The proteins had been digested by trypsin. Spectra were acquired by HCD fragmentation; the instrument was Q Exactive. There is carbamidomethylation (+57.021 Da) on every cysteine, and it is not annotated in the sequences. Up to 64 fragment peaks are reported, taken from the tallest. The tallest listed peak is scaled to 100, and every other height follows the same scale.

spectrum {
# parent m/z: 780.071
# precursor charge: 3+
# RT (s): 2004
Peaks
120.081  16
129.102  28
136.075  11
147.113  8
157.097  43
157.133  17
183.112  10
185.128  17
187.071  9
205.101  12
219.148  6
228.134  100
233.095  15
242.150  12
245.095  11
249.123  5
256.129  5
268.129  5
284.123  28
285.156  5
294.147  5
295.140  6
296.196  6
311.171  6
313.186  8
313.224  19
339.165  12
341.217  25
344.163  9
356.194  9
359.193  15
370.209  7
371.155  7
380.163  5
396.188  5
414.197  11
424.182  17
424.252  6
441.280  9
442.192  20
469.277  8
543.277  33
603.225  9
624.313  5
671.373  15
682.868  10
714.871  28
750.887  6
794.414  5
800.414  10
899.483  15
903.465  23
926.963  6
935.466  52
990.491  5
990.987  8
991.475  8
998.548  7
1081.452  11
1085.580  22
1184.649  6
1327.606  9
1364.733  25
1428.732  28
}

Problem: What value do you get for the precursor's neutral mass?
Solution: Computed: 2337.191 Da. Method: (m/z − 1.00728) × 3.

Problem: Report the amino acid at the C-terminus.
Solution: Lysine, i.e. K.

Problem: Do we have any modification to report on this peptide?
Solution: Yes, it carries oxidation on M12.

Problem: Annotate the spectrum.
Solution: a2 at 129.102; y1 at 147.113; b2 at 157.097; internal-AL-CO at 157.133; internal-AL at 185.128; internal-GE at 187.071; b3 at 228.134; internal-LQ at 242.150; internal-PM[+15.9949] at 245.095; internal-SAP at 256.129; internal-PGE at 284.123; internal-ALQ at 313.186; a4 at 313.224; b4 at 341.217; internal-PM[+15.9949]V at 344.163; y3 at 359.193; internal-PGES at 371.155; a5 at 441.280; internal-PGESA at 442.192; b5 at 469.277; y5 at 543.277; y6 at 671.373; y13++ at 714.871; y7 at 800.414; y8 at 899.483; y18-CH4SO++ at 903.465; y18++ at 935.466; y19-NH3++ at 990.987; y9 at 998.548; y10 at 1085.580; y11 at 1184.649; y13-CH4SO at 1364.733; y13 at 1428.732

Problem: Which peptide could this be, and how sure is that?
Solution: GVALQPGESAPM[+15.9949]VSVVEKPSPDK
Estimated confidence: secure, 99%

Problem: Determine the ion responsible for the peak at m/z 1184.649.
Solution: Peak m/z 1184.649 -> y11: the last 11 residues (VSVVEKPSPDK), charge 1+.

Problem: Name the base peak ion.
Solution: m/z 228.134 is b3: the first 3 residues (GVA), charge 1+.

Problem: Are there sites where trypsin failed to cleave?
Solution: No site was missed.